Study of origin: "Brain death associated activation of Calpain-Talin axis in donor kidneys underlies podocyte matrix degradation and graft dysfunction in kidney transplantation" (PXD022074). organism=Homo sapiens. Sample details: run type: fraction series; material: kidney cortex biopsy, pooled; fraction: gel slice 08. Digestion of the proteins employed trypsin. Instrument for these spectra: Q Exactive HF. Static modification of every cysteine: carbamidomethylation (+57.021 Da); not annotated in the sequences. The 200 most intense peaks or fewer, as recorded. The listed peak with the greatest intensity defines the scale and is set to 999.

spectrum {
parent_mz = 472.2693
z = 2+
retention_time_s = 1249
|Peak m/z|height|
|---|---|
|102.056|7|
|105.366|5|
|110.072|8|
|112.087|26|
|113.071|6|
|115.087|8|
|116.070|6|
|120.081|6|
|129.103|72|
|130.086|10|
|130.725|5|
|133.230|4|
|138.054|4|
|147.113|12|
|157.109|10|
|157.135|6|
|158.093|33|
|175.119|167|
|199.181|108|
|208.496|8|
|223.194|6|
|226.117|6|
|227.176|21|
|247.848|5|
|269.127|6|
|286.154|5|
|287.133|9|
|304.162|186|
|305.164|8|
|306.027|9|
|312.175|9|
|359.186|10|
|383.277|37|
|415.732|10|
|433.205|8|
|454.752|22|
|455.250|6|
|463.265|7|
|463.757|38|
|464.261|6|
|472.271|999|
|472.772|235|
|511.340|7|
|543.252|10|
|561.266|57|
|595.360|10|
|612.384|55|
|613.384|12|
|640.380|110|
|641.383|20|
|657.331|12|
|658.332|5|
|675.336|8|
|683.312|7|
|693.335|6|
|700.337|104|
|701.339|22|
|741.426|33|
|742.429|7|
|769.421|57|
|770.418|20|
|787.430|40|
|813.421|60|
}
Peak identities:
175.119 → y1 +R
304.162 → y2 +E
433.205 → y3 +E
561.266 → y4 +Q
359.186 → y5++ +R
415.732 → y6++ +I
227.176 → b2 +LI
383.277 → b3 +R
511.340 → b4 +Q
640.380 → b5 +E
769.421 → b6 +E
157.109 → y1-H2O
158.093 → y1-NH3
286.154 → y2-H2O
287.133 → y2-NH3
543.252 → y4-H2O
700.337 → y5-NH3
813.421 → y6-NH3
199.181 → a2
612.384 → a5
741.426 → a6
463.265 → parent-H2O++
463.757 → parent-NH3++
472.271 → parent++
102.056 → immonium E
112.087 → immonium R-NH3
305.164 → y2 isotope
464.261 → parent-NH3++ isotope
472.772 → parent++ isotope
613.384 → a5 isotope
641.383 → b5 isotope
701.339 → y5-NH3 isotope
742.429 → a6 isotope
770.418 → b6 isotope
Leading candidate: LIRQEER, very strong, 99%
Mods: none | Monoisotopic mass: 942.5247 Da | Cleavages seen: 6 of 6 | Stretches of unproven order: none